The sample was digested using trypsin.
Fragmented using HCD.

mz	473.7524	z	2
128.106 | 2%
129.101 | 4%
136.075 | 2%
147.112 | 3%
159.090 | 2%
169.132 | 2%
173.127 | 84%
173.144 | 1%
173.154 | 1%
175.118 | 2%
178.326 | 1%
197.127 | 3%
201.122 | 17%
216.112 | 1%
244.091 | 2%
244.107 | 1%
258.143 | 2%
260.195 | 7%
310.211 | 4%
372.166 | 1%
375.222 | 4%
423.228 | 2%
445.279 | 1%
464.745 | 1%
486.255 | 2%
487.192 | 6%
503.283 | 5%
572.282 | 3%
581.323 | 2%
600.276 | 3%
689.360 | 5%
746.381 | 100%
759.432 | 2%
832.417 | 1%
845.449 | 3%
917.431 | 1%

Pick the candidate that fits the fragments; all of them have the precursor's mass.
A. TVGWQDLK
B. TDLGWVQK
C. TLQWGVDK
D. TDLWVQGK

Result: A, TVGWQDLK. Totals of matched b and y ions: 11 for A, 3 for B, 3 for C and 3 for D.

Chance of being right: 99%
Peak annotations: 147.11 is y1, 260.20 is y2, 375.22 is y3, 503.28 is y4, 689.36 is y5, 746.38 is y6, 845.45 is y7, 423.23 is y7(2+), 201.12 is b2, 258.14 is b3, 572.28 is b5, 129.10 is y1-H2O, 486.26 is y4-NH3, 173.13 is a2, 464.75 is precursor-H2O(2+), 216.11 is int GW-CO, 244.09 is int QD, 244.11 is int GW, 372.17 is int GWQ, 487.19 is int GWQD, 159.09 is imm(W)